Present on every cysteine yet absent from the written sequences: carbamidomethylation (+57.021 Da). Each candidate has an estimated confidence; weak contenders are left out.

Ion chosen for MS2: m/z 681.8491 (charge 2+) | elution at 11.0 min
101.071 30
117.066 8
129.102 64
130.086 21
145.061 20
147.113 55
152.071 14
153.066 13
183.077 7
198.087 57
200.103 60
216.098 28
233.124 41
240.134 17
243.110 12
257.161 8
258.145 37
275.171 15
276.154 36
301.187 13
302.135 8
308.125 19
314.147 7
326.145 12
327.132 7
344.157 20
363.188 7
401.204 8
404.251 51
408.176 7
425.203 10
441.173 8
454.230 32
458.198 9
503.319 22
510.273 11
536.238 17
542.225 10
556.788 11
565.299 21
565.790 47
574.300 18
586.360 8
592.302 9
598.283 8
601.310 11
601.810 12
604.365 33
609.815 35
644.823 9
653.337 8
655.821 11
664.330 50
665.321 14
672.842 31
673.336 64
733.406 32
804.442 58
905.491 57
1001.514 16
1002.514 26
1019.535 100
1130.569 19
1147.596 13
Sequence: GSAQNTAETVKEK
Confidence: almost certain, 99%
Modified residues: none
Molecular formula: C55H95N17O23
Theoretical neutral mass: 1361.6787 Da
Error: +3.6 ppm
Backbone bonds with an ion: 12 of 12
Protein match: Uncharacterized protein (AXG93_1478s1070, A0A176VKW0)
Residues: 102-114
Residues whose order the peaks leave open: none
Fragment ions: 101.071 (Imm-Q), 117.066 (a2), 129.102 (y1-H2O), 130.086 (y1-NH3), 145.061 (b2), 147.113 (y1), 198.087 (b3-H2O), 200.103 (internal-AQ), 216.098 (b3), 243.110 (internal-QN), 258.145 (y2-H2O), 276.154 (y2), 302.135 (internal-TAE), 314.147 (internal-AQN), 326.145 (b4-H2O), 327.132 (b4-NH3), 344.157 (b4), 401.204 (internal-AETV), 404.251 (y3), 441.173 (b5-NH3), 458.198 (b5), 503.319 (y4), 510.273 (y9 2+), 542.225 (b6-NH3), 565.299 (y10-H2O 2+), 565.790 (y10-NH3 2+), 574.300 (y10 2+), 586.360 (y5-H2O), 601.310 (y11-NH3 2+), 601.810 (y11-NH3 2+ isotope), 604.365 (y5), 609.815 (y11 2+), 644.823 (y12-NH3 2+), 653.337 (y12 2+), 672.842 (p-H2O 2+), 673.336 (p-NH3 2+), 733.406 (y6), 804.442 (y7), 905.491 (y8), 1001.514 (y9-H2O), 1002.514 (y9-NH3), 1019.535 (y9), 1130.569 (y10-NH3), 1147.596 (y10)

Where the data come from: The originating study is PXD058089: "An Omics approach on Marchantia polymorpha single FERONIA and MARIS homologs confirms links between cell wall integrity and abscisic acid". organism=Marchantia polymorpha. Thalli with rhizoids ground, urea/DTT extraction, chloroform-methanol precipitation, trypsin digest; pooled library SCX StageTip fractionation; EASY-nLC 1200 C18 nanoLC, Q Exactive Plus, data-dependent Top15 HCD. The digesting enzyme was trypsin. Recorded with HCD fragmentation (instrument: Q Exactive Plus).